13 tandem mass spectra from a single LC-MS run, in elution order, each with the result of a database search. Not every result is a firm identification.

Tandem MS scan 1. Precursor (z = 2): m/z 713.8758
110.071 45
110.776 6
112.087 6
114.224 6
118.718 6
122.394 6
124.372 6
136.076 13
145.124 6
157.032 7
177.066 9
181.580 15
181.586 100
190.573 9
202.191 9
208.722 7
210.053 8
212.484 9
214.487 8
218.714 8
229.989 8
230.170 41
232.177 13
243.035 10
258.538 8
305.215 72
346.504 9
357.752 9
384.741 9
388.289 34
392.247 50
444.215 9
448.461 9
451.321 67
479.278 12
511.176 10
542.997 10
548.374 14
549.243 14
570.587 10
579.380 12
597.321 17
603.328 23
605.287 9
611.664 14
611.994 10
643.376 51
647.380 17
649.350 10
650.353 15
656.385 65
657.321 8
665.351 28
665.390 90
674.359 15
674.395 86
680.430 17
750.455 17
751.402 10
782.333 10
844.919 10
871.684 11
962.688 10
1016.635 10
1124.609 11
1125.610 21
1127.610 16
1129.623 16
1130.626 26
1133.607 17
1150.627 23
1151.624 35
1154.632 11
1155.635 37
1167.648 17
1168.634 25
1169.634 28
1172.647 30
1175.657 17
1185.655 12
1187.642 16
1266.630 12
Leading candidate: [TMTpro]-SSTS[Phospho]TQK[TMTpro]
Match probability: 45%
Not ruled out: [TMTpro]-SST[Phospho]STQK[TMTpro] 40%
Measured neutral mass: 1425.737 Da
Interpreted peaks (first sequence): 305.215 = whole tag, 392.247 = b1, 451.321 = y1, 479.278 = b2, 579.380 = y2, 649.350 = b4-H3PO4, 680.430 = y3

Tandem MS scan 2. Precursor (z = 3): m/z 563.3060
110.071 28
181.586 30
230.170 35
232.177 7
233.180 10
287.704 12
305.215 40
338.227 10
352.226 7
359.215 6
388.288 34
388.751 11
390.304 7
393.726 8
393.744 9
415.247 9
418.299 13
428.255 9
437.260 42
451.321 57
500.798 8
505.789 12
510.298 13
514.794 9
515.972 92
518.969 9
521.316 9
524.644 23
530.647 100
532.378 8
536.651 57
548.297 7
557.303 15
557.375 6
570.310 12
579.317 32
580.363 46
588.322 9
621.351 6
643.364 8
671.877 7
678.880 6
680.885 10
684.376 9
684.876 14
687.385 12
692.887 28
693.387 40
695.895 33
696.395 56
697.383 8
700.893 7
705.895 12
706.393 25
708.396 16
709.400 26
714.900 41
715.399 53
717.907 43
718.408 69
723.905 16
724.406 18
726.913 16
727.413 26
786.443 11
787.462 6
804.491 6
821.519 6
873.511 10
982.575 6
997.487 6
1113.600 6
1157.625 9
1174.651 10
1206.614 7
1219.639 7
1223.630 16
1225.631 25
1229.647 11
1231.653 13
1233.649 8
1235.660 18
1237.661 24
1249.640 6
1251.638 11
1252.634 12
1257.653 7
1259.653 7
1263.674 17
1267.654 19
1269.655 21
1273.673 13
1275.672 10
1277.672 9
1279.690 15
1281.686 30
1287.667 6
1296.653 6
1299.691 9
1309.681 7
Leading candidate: [TMTpro]-IRETS[Phospho]HEK[TMTpro]
Match probability: 98%
Precursor mass error: +0.6 ppm | Measured neutral mass: 1686.896 Da
Interpreted peaks: 110.071 = imm(H), 287.704 = b2 2+, 305.215 = whole tag, 352.226 = b3 2+, 359.215 = y3 2+, 390.304 = a1, 393.726 = y4-H3PO4 2+, 393.744 = b4-H2O 2+, 418.299 = b1, 437.260 = b5-H3PO4 2+, 451.321 = y1, 505.789 = b6-H3PO4 2+, 530.647 = p-H3PO4 3+, 557.303 = p-H2O 3+, 557.375 = b2-NH3, 570.310 = b7-H3PO4 2+, 580.363 = y2, 786.443 = y4-H3PO4, 787.462 = b4-NH3, 804.491 = b4, 873.511 = b5-H3PO4

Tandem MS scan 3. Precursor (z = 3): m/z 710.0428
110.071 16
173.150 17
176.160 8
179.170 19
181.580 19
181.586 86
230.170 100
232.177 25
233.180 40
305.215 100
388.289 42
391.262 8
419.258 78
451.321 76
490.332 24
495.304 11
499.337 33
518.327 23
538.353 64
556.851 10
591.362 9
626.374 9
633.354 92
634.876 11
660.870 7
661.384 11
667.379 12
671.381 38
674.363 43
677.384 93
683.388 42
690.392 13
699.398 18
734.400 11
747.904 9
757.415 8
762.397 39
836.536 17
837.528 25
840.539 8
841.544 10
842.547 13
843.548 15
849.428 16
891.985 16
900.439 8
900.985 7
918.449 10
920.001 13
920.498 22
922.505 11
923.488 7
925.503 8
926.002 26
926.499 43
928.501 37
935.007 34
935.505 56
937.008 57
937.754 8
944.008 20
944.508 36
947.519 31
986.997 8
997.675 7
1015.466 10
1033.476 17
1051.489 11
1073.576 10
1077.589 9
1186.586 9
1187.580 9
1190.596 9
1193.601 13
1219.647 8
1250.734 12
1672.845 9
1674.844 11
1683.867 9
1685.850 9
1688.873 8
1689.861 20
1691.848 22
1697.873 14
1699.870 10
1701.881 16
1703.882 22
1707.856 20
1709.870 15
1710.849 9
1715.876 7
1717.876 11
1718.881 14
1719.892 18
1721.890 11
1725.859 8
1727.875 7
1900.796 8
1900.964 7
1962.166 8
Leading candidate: [TMTpro]-NVDESS[Phospho]DNK[TMTpro]K[TMTpro]
Match probability: 99%
Precursor mass error: +1.6 ppm | Measured neutral mass: 2127.107 Da
Interpreted peaks: 305.215 = whole tag, 391.262 = a1, 419.258 = b1, 451.321 = y1, 490.332 = a2, 499.337 = y3 2+, 518.327 = b2, 556.851 = y4 2+, 591.362 = y5-H3PO4 2+, 633.354 = b3, 634.876 = y6-H3PO4 2+, 677.384 = p-H3PO4 3+, 699.398 = y7-H3PO4 2+, 734.400 = a4, 762.397 = b4, 849.428 = b5, 918.449 = b6-H3PO4, 997.675 = y3, 1033.476 = b7-H3PO4, 1691.848 = y9-H2O, 1709.870 = y9

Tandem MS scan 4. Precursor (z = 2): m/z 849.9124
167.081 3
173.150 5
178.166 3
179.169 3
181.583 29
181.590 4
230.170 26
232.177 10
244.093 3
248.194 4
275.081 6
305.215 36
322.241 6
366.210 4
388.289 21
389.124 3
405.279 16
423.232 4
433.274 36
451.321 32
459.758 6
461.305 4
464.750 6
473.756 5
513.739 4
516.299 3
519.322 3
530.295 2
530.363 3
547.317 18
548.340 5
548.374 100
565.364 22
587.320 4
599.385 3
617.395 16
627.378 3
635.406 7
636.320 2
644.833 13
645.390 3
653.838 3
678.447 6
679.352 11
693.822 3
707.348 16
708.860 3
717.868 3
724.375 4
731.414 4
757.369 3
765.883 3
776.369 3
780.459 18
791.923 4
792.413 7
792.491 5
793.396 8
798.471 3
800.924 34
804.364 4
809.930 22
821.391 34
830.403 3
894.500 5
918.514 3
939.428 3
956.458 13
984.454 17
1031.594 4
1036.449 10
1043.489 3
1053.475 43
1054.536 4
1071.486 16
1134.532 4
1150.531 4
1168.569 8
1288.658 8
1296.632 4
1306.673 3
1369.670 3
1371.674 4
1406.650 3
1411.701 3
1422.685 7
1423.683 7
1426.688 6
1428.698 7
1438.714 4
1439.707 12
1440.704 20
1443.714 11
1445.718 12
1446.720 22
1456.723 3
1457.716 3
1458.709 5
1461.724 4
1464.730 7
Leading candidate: [TMTpro]-QNC[Carbamidomethyl]NYS[Phospho]PK[TMTpro]
Match probability: 99%
Precursor mass error: +0.5 ppm | Measured neutral mass: 1697.810 Da
Interpreted peaks: 275.081 = int NC[Carbamidomethyl], 305.215 = whole tag, 389.124 = int NC[Carbamidomethyl]N, 405.279 = a1, 433.274 = b1, 451.321 = y1, 519.322 = a2, 530.295 = b2-NH3, 530.363 = y2-H2O, 547.317 = b2, 548.374 = y2, 617.395 = y3-H3PO4, 679.352 = a3, 707.348 = b3, 780.459 = y4-H3PO4, 793.396 = a4, 800.924 = p-H3PO4 2+, 804.364 = b4-NH3, 821.391 = b4, 894.500 = y5-H3PO4, 956.458 = a5, 984.454 = b5, 1053.475 = b6-H3PO4, 1054.536 = y6-H3PO4, 1150.531 = b7-H3PO4, 1168.569 = y7-H3PO4

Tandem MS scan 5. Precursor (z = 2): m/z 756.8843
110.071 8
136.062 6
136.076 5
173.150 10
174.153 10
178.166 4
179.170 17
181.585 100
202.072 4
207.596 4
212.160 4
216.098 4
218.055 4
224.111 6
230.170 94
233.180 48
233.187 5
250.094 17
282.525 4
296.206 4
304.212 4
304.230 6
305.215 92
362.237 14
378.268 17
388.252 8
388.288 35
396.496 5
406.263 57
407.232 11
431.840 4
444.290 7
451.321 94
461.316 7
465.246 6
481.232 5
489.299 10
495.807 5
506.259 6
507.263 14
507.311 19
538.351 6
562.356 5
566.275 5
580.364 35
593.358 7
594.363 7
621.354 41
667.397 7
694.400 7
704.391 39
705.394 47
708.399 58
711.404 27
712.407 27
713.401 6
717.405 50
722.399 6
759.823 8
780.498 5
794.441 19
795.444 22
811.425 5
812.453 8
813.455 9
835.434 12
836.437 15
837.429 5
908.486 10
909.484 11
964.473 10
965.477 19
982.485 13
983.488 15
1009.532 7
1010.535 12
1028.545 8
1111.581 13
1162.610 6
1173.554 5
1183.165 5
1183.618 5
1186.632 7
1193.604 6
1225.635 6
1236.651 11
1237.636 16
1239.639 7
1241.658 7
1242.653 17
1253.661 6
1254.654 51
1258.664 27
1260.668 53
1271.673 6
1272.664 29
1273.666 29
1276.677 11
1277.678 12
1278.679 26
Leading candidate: [TMTpro]-TTNT[Phospho]MEK[TMTpro]
Match probability: 99%
Precursor mass error: -0.8 ppm | Measured neutral mass: 1511.754 Da
Interpreted peaks: 305.215 = whole tag, 378.268 = a1, 406.263 = b1, 451.321 = y1, 489.299 = b2-H2O, 507.311 = b2, 562.356 = y2-H2O, 580.364 = y2, 593.358 = a3, 621.354 = b3, 704.391 = b4-H3PO4, 711.404 = y3, 794.441 = y4-H3PO4, 835.434 = b5-H3PO4, 908.486 = y5-H3PO4, 909.484 = y5-H3PO4 13C, 964.473 = b6-H3PO4, 1009.532 = y6-H3PO4

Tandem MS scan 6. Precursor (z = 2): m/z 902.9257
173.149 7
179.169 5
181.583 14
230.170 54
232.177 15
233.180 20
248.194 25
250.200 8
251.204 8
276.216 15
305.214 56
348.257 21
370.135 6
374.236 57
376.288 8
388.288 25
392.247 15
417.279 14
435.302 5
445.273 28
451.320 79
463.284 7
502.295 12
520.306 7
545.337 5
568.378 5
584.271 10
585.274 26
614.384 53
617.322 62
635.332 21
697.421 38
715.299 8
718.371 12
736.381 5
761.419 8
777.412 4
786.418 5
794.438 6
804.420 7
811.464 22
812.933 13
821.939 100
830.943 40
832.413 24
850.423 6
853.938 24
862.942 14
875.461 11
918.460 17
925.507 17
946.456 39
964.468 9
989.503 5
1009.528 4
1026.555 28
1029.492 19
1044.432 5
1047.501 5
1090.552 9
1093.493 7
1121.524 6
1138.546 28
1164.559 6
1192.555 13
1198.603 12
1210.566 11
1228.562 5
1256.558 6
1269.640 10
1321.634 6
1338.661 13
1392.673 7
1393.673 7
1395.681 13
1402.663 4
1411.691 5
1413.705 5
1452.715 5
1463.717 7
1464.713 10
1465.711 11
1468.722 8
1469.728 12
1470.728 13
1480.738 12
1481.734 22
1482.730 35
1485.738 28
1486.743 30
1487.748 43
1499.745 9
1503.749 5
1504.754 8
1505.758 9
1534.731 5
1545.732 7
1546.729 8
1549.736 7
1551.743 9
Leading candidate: [TMTpro]-S[Phospho]AGDTNNM[Oxidation]YK[TMTpro]
Match probability: 80%
Not ruled out: [TMTpro]-SAGDT[Phospho]NNM[Oxidation]YK[TMTpro] 20%
Measured neutral mass: 1803.837 Da
Interpreted peaks (first sequence): 305.214 = whole tag, 445.273 = b2-H3PO4, 451.320 = y1, 502.295 = b3-H3PO4, 614.384 = y2, 617.322 = b4-H3PO4, 697.421 = y3-CH4SO, 715.299 = b4, 718.371 = b5-H3PO4, 761.419 = y3, 811.464 = y4-CH4SO, 832.413 = b6-H3PO4, 853.938 = p-H3PO4 2+, 875.461 = y4, 925.507 = y5-CH4SO, 946.456 = b7-H3PO4, 989.503 = y5, 1026.555 = y6-CH4SO, 1044.432 = b7, 1090.552 = y6, 1093.493 = b8-H3PO4, 1198.603 = y8-CH4SO, 1256.558 = b9-H3PO4, 1269.640 = y9-CH4SO

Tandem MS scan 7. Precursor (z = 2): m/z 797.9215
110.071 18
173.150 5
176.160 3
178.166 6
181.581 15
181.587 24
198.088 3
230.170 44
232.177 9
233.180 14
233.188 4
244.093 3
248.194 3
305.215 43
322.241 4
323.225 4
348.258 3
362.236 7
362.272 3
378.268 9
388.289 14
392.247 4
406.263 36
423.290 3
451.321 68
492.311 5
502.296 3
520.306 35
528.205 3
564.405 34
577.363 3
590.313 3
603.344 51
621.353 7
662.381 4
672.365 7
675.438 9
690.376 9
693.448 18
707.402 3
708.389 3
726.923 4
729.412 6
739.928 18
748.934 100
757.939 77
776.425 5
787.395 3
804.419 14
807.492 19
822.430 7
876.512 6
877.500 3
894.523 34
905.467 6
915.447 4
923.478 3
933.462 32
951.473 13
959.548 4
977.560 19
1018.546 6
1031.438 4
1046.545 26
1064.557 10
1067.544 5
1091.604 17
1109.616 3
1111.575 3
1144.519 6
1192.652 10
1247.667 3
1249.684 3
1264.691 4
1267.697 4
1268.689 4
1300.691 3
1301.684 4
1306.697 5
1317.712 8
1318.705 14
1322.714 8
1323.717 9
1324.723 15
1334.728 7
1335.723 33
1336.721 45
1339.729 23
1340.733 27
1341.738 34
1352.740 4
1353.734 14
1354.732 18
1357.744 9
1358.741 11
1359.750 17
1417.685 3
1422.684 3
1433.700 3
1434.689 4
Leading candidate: [TMTpro]-TNTS[Phospho]NELK[TMTpro]
Match probability: 65%
Not ruled out: [TMTpro]-TNT[Phospho]SNELK[TMTpro] 35%
Measured neutral mass: 1593.828 Da
Interpreted peaks (first sequence): 305.215 = whole tag, 378.268 = a1, 406.263 = b1, 451.321 = y1, 492.311 = a2, 502.296 = b2-H2O, 520.306 = b2, 564.405 = y2, 603.344 = b3-H2O, 621.353 = b3, 675.438 = y3-H2O, 690.376 = b4-H3PO4, 693.448 = y3, 748.934 = p-H3PO4 2+, 804.419 = b5-H3PO4, 807.492 = y4, 876.512 = y5-H3PO4, 933.462 = b6-H3PO4, 977.560 = y6-H3PO4, 1031.438 = b6, 1046.545 = b7-H3PO4, 1091.604 = y7-H3PO4, 1144.519 = b7

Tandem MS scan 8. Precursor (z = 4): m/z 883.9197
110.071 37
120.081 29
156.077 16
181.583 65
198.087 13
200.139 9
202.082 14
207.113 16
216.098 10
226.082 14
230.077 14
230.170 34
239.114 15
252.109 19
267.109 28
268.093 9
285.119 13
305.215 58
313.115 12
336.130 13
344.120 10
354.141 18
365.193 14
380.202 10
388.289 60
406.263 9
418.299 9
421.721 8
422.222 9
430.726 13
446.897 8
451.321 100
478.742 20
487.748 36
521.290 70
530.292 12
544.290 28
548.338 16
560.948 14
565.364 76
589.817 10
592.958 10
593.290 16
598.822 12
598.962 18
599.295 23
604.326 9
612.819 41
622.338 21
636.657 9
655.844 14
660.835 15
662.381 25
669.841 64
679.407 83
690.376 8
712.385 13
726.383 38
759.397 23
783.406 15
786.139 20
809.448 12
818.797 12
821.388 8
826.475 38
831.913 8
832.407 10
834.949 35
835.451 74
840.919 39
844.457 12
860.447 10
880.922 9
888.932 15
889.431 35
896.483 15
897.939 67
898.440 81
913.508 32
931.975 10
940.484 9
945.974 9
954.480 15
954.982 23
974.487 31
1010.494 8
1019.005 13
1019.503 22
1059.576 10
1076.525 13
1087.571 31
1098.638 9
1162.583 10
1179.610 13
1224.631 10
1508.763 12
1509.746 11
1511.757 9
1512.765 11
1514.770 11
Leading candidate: [TMTpro]-TDTHTNIHNINDNIENSS[Phospho]SQSFNNK[TMTpro]
Match probability: 35%
Not ruled out: [TMTpro]-TDTHTNIHNINDNIENS[Phospho]SSQSFNNK[TMTpro] 30%; [TMTpro]-TDTHTNIHNINDNIENSSS[Phospho]QSFNNK[TMTpro] 30%
Measured neutral mass: 3531.650 Da
Interpreted peaks (first sequence): 110.071 = imm(H), 120.081 = imm(F), 198.087 = int TN-H2O, 202.082 = int NS, 216.098 = int TN, 230.077 = int ND, 239.114 = int TH, 252.109 = int HN, 305.215 = whole tag, 336.130 = int DTH-H2O, 344.120 = int NDN, 354.141 = int DTH, 365.193 = int NIH, 380.202 = b4 2+, 406.263 = b1, 421.721 = b5-H2O 2+, 430.726 = b5 2+, 446.897 = b9 3+, 451.321 = y1, 478.742 = b6-H2O 2+, 487.748 = b6 2+, 521.290 = b2, 544.290 = b7 2+, 548.338 = y2-NH3, 560.948 = b12 3+, 565.364 = y2, 598.962 = b13 3+, 599.295 = b13 3+ 13C, 604.326 = b3-H2O, 612.819 = b8 2+, 622.338 = b3, 636.657 = b14 3+, 660.835 = b9-H2O 2+, 662.381 = y3-NH3, 669.841 = b9 2+, 679.407 = y3, 726.383 = b10 2+, 759.397 = b4, 783.406 = b11 2+, 809.448 = y4-NH3, 826.475 = y4, 831.913 = b12-H2O 2+, 832.407 = b12-NH3 2+, 840.919 = b12 2+, 860.447 = b5, 888.932 = b13-H2O 2+, 889.431 = b13-NH3 2+, 896.483 = y5-NH3, 897.939 = b13 2+, 898.440 = b13 2+ 13C, 913.508 = y5, 945.974 = b14-NH3 2+, 954.480 = b14 2+, 954.982 = b14 2+ 13C, 974.487 = b6, 1010.494 = b15-NH3 2+, 1019.005 = b15 2+, 1019.503 = b15 2+ 13C, 1059.576 = a7, 1087.571 = b7, 1224.631 = b8

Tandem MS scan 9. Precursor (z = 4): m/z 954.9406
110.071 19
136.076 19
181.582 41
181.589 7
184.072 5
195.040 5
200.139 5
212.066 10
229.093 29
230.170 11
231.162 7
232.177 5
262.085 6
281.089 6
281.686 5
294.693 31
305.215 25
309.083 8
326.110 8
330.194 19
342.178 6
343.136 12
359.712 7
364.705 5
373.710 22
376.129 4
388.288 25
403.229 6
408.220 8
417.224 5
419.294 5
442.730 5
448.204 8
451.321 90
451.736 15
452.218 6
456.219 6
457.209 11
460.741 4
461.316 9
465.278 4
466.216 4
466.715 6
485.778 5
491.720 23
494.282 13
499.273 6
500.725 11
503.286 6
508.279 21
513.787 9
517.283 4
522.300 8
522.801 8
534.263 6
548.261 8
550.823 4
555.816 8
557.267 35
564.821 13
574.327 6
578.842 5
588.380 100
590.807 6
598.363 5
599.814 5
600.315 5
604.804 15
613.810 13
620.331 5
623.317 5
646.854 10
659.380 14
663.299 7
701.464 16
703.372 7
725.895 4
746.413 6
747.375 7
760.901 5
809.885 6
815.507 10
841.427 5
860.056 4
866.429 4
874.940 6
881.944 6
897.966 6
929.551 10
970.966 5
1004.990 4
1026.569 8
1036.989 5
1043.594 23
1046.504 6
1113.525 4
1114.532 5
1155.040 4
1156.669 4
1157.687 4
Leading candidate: [TMTpro]-RES[Phospho]SSS[Phospho]LLYNNNNNNNM[Oxidation]NNINNNIHK[TMTpro]
Match probability: 65%
Not ruled out: [TMTpro]-RES[Phospho]SS[Phospho]SLLYNNNNNNNM[Oxidation]NNINNNIHK[TMTpro] 25%
Measured neutral mass: 3815.733 Da
Interpreted peaks (first sequence): 110.071 = imm(H), 136.076 = imm(Y), 229.093 = int NN, 231.162 = b1 2+, 262.085 = int NM[Oxidation], 281.089 = int S[Phospho]L, 294.693 = y2 2+, 305.215 = whole tag, 330.194 = b3-H3PO4 2+, 342.178 = int NNI, 343.136 = int NNN, 373.710 = b4-H3PO4 2+, 376.129 = int NNM[Oxidation], 417.224 = b5-H3PO4 2+, 451.321 = y1, 456.219 = int NNIN, 457.209 = b5-H2O 2+, 461.316 = b1, 465.278 = y5 2+, 466.216 = b5 2+, 500.725 = b6-H3PO4 2+, 513.787 = y6-NH3 2+, 522.300 = y6 2+, 522.801 = y6 2+ 13C, 557.267 = b7-H3PO4 2+, 578.842 = y7 2+, 588.380 = y2, 613.810 = b8-H3PO4 2+, 659.380 = b3-H3PO4, 701.464 = y3, 746.413 = b4-H3PO4, 815.507 = y4, 929.551 = y5, 1026.569 = y6-NH3, 1043.594 = y6, 1113.525 = b7-H3PO4, 1114.532 = b7-H3PO4 13C, 1156.669 = y7

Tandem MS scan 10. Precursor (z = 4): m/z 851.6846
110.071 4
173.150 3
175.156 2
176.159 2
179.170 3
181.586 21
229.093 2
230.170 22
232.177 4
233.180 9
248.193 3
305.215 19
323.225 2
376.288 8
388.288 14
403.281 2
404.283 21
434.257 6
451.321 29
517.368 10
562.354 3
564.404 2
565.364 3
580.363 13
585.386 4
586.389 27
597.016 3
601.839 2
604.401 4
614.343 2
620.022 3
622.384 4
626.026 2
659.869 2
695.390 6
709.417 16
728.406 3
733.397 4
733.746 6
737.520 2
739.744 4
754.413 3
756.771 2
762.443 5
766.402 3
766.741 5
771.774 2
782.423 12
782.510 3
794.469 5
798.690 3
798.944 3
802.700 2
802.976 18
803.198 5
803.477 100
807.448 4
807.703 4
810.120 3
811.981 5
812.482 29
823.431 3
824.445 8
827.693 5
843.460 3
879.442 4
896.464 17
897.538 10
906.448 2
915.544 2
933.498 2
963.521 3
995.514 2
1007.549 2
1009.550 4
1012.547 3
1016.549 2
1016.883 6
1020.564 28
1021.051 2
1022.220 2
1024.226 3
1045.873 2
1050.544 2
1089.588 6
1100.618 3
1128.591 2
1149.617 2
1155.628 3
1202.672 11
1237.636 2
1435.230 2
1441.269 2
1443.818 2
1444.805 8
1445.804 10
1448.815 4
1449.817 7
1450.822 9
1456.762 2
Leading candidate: [TMTpro]-EEK[TMTpro]YS[Phospho]K[TMTpro]ES[Phospho]INNINSDEK[TMTpro]
Match probability: 55%
Not ruled out: [TMTpro]-EEK[TMTpro]Y[Phospho]SK[TMTpro]ES[Phospho]INNINSDEK[TMTpro] 20%; [TMTpro]-EEK[TMTpro]Y[Phospho]S[Phospho]K[TMTpro]ESINNINSDEK[TMTpro] 15%
Measured neutral mass: 3402.709 Da
Interpreted peaks (first sequence): 305.215 = whole tag, 434.257 = b1, 451.321 = y1, 562.354 = y2-H2O, 580.363 = y2, 614.343 = b5-H3PO4 2+, 695.390 = y3, 782.423 = y4, 879.442 = y5-NH3, 896.464 = y5, 1009.550 = y6, 1237.636 = y8

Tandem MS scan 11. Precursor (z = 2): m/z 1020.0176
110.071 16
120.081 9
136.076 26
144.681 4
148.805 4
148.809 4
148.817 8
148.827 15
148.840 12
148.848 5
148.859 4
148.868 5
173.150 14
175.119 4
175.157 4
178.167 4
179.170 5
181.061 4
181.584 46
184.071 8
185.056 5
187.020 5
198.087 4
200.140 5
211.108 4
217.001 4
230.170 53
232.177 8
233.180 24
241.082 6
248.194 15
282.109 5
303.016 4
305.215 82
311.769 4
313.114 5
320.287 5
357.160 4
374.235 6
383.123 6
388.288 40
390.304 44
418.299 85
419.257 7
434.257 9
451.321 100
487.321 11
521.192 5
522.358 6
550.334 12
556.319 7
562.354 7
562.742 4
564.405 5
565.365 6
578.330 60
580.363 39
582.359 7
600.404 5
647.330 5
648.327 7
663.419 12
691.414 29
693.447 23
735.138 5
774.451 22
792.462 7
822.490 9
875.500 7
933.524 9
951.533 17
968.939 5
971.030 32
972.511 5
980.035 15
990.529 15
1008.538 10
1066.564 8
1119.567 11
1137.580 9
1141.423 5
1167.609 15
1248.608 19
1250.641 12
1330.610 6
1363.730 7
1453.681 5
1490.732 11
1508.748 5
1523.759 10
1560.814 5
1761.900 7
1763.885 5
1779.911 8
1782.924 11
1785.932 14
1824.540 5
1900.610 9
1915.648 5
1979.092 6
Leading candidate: [TMTpro]-IC[Carbamidomethyl]IT[Phospho]TDEEIEK[TMTpro]
Match probability: 80%
Not ruled out: [TMTpro]-IC[Carbamidomethyl]ITT[Phospho]DEEIEK[TMTpro] 15%
Measured neutral mass: 2038.021 Da
Interpreted peaks (first sequence): 305.215 = whole tag, 390.304 = a1, 418.299 = b1, 451.321 = y1, 550.334 = a2, 562.354 = y2-H2O, 578.330 = b2, 580.363 = y2, 663.419 = a3, 691.414 = b3, 693.447 = y3, 774.451 = b4-H3PO4, 822.490 = y4, 875.500 = b5-H3PO4, 933.524 = y5-H2O, 951.533 = y5, 971.030 = p-H3PO4 2+, 990.529 = b6-H3PO4, 1066.564 = y6, 1119.567 = b7-H3PO4, 1167.609 = y7, 1248.608 = b8-H3PO4, 1250.641 = y8-H3PO4, 1330.610 = y8-H2O, 1363.730 = y9-H3PO4, 1490.732 = b10-H3PO4, 1523.759 = y10-H3PO4

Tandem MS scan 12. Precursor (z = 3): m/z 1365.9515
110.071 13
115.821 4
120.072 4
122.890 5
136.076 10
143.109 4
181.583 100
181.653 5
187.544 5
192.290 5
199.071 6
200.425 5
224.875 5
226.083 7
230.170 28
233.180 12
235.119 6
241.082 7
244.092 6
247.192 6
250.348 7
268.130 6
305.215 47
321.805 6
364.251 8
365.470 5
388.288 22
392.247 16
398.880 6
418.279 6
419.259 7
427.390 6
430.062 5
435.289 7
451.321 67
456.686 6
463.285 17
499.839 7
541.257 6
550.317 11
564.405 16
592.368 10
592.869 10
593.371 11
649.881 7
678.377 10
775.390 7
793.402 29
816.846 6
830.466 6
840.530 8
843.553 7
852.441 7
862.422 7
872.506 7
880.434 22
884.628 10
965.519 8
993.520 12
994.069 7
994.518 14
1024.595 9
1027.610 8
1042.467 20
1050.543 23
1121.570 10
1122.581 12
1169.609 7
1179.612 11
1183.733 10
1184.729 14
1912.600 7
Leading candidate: [TMTpro]-SASQDSLGAGFS[Phospho]DS[Phospho]DSDSEYEVVDGENK[TMTpro]K[TMTpro]
Match probability: 15%
Not ruled out: [TMTpro]-SASQDSLGAGFS[Phospho]DSDS[Phospho]DSEYEVVDGENK[TMTpro]K[TMTpro] 10%; [TMTpro]-SASQDSLGAGFSDS[Phospho]DS[Phospho]DSEYEVVDGENK[TMTpro]K[TMTpro] 10%; [TMTpro]-SASQDSLGAGFSDS[Phospho]DSDS[Phospho]EYEVVDGENK[TMTpro]K[TMTpro] 10%
Measured neutral mass: 4094.833 Da
Interpreted peaks (first sequence): 136.076 = imm(Y), 305.215 = whole tag, 364.251 = a1, 392.247 = b1, 435.289 = a2, 451.321 = y1, 463.285 = b2, 550.317 = b3, 592.368 = y5 2+, 592.869 = y5 2+ 13C, 593.371 = y5 2+ 13C2, 649.881 = y6 2+, 678.377 = b4, 775.390 = b5-H2O, 793.402 = b5, 852.441 = a6, 862.422 = b6-H2O, 880.434 = b6, 965.519 = a7, 993.520 = b7, 994.518 = y12-NH3 2+, 1050.543 = b8, 1121.570 = b9, 1122.581 = b9 13C, 1183.733 = y5

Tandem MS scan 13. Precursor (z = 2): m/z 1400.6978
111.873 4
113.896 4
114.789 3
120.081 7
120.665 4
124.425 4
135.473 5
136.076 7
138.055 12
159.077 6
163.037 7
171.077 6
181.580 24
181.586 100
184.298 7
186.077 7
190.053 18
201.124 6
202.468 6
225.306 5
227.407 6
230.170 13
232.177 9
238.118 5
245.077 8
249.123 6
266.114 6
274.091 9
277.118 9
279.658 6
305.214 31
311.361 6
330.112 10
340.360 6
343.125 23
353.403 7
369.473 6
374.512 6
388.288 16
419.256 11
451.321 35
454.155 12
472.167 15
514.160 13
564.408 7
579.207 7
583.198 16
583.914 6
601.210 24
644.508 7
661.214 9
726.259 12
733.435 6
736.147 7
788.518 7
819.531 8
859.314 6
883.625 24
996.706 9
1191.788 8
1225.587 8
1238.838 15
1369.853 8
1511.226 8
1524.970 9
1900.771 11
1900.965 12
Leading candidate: [Acetyl]-M[Oxidation]T[Phospho]GSDEEFEIGDILEIK[TMTpro]K[TMTpro]
Match probability: 50%
Not ruled out: [Acetyl]-M[Oxidation]TGS[Phospho]DEEFEIGDILEIK[TMTpro]K[TMTpro] 35%
Measured neutral mass: 2799.381 Da
Interpreted peaks (first sequence): 120.081 = imm(F), 190.053 = b1, 305.214 = whole tag, 330.112 = b3-H3PO4, 451.321 = y1, 661.214 = b6-H3PO4, 883.625 = y2, 996.706 = y3, 1238.838 = y5

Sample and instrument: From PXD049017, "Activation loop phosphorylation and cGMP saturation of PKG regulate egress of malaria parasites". organism=Plasmodium falciparum 3D7. Saponin-lysed schizonts, urea extraction, LysC/trypsin digestion, TMTpro 18-plex labelling, SMOAC (TiO2 and Fe-NTA) phosphopeptide enrichment, high-pH reversed-phase fractionation; nanoLC on 50 cm EASY-Spray column, Orbitrap DDA with HCD MS2 and SPS MS3. Sample details: strain: 3D7; material: schizonts; treatment: compound 2 for 2 h then washout for 15 min; extract: phosphopeptides (SMOAC TiO2 and Fe-NTA), high pH reversed-phase fraction; tmt mix: PKG-GFP control, pkg T695A and pkg T695E lines (rapamycin treated), 3 biological x 2 technical replicates; fraction: 4. The enzyme used for digestion was trypsin. MS instrument: Orbitrap Eclipse | fragmentation: HCD.